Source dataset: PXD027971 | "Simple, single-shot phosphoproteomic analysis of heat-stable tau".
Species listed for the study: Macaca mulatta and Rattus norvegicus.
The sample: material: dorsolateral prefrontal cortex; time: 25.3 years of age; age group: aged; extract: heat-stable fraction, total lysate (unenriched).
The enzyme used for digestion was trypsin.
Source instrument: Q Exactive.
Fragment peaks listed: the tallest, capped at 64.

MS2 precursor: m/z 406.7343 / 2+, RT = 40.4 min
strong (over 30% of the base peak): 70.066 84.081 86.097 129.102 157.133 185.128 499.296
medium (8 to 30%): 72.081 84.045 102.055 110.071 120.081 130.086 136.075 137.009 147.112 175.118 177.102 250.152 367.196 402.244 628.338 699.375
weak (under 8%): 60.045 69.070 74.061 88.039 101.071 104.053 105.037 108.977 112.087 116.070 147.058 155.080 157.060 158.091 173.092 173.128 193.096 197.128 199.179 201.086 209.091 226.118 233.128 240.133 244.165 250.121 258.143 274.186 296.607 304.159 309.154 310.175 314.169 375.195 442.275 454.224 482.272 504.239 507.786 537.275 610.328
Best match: IAEPGAVR [secure]
Matched intensity: 59%; Protein: MAP7 domain containing 2 (MAP7D2, F7B4Y3); Species: Macaca mulatta; Neutral mass: 811.454 Da; Stretches of unproven order: G5-A6
Identified fragments: 86.097 imm. L/I | 499.296 y5 | 185.128 b2 | 70.066 imm. P | 157.133 a2 | 175.118 y1 | 72.081 imm. V | 102.055 imm. E | 699.375 y7 | 628.338 y6 | 250.152 y5(2+) | 402.244 y4 | 84.045 imm. E-H2O | 201.086 internal AE | 274.186 y2 | 226.118 internal PGA | 482.272 y5-NH3 | 158.091 y1-NH3 | 610.328 y6-H2O | 155.080 internal PG | 173.092 internal AE-CO | 112.087 imm. R-NH3 | 314.169 b3